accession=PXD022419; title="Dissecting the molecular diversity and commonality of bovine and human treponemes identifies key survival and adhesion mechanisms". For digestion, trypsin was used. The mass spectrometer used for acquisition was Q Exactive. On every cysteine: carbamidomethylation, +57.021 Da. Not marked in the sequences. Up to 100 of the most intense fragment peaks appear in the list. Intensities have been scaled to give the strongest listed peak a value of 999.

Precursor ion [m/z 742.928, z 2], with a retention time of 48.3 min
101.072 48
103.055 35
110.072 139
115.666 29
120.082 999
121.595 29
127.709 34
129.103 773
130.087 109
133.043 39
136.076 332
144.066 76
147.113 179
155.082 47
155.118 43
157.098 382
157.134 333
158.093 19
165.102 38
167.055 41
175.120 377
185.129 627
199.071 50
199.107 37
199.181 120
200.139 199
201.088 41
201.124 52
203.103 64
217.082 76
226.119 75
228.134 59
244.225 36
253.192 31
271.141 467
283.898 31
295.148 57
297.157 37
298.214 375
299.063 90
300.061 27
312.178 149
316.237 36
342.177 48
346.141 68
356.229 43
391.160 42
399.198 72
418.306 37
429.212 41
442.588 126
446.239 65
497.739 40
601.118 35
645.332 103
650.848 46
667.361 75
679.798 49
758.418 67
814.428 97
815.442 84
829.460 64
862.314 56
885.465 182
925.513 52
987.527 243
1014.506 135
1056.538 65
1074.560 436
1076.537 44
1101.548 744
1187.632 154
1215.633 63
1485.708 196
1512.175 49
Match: AILISGTALAQSPSR
Chance of being right: 0.99
Theoretical neutral mass: 1483.8358 Da
Explained intensity: 28%
Bond coverage: 9 of 14
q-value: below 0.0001
Peak identities: {"imm(Q)": 101.072, "a2": 157.134, "y1-NH3": 158.093, "y1": 175.120, "b2": 185.129, "b3": 298.214, "y3-NH3": 342.177, "y4-NH3": 429.212, "y4": 446.239, "y6": 645.332, "y7": 758.418, "y8": 829.460, "y10": 987.527, "y11-H2O": 1056.538, "y11": 1074.560}